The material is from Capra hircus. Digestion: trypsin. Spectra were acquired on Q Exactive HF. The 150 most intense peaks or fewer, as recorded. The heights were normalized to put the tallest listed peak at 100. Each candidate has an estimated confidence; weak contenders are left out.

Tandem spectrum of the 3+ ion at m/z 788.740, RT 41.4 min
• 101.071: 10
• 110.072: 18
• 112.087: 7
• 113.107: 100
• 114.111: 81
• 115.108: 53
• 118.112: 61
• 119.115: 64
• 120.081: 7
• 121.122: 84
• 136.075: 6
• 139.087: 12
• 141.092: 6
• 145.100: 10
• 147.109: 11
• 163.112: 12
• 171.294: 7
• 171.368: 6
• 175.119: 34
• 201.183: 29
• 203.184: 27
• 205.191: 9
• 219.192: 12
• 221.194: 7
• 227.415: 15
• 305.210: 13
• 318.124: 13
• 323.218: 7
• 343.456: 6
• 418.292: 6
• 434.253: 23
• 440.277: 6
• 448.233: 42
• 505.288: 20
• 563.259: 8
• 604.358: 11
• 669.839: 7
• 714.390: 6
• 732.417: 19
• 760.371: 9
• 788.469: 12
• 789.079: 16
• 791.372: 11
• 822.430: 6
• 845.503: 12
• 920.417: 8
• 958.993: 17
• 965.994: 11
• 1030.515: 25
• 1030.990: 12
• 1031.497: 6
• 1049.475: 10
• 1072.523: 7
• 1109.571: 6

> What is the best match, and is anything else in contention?
1. [iTRAQ8plex]-EAVQLVNTREEVEDLC[Carbamidomethyl]R | 0.99

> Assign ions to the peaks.
101.071 immonium Q, 112.087 immonium R-NH3, 113.107 reporter ion, 114.111 reporter ion, 115.108 reporter ion, 118.112 reporter ion, 119.115 reporter ion, 121.122 reporter ion, 175.119 y1+, 305.210 intact tag, 318.124 y2-NH3+, 434.253 b1+, 448.233 y3+, 505.288 b2+, 563.259 y4+, 604.358 b3+, 714.390 b10-NH3++, 732.417 b4+, 760.371 y12++, 791.372 y6+, 845.503 b5+, 920.417 y7+, 958.993 b14++, 965.994 y16++, 1049.475 y8+